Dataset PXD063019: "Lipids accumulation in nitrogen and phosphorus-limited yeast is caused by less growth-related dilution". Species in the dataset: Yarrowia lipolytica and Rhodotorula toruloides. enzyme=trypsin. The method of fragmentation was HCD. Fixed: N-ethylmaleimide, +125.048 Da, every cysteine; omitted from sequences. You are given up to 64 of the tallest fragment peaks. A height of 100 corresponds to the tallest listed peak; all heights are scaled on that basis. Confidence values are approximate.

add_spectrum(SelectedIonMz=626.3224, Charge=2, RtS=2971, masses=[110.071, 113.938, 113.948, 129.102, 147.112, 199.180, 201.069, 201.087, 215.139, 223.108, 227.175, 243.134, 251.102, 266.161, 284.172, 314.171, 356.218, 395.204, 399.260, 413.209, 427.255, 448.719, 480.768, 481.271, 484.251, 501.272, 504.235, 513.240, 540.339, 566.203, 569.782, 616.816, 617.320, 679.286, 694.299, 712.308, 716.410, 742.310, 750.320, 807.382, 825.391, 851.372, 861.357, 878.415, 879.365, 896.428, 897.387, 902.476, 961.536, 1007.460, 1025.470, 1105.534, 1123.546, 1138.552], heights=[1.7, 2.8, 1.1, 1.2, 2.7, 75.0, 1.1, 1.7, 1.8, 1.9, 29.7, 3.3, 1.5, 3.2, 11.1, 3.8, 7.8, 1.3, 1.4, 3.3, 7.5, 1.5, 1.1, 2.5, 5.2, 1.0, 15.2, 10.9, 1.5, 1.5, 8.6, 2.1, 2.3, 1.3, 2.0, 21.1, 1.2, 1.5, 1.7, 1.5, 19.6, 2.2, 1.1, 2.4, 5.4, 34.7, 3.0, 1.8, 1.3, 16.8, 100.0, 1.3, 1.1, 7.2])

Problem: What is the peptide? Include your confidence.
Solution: LIEALCAEHK
Certainty: firm, 99%

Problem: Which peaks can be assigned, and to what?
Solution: imm H 110.071; y1-H2O 129.102; y1 147.112; a2 199.180; int(EA) 201.087; int(IE-CO) 215.139; b2 227.175; int(IE) 243.134; y2-H2O 266.161; y2 284.172; int(IEA) 314.171; b3 356.218; y3-H2O 395.204; a4 399.260; y3 413.209; b4 427.255; y7(2+) 448.719; y4 484.251; y8-H2O(2+) 504.235; y8(2+) 513.240; b5 540.339; int(CAEH) 566.203; y9(2+) 569.782; precursor-H2O(2+) 617.320; y5-H2O 694.299; y5 712.308; y6-H2O 807.382; y6 825.391; y7-H2O 878.415; y7 896.428; y8-H2O 1007.460; y8 1025.470; b9 1105.534; y9 1138.552

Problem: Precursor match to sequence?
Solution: Theoretical m/z 626.3237; mass error -2.1 ppm.

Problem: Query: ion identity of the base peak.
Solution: The peak at m/z 1025.470 is assigned to y8, which represents the last 8 residues (EALCAEHK), charge 1+.

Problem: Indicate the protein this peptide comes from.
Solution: 40S ribosomal protein S12 (Rt10032_c07g3032, A0A511KGH5, Rhodotorula toruloides), residues 81 to 90; it is shared, with other genes numbering 3.

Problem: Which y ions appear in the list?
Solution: y1, y2, y3, y4, y5, y6, y7, y8 and y9.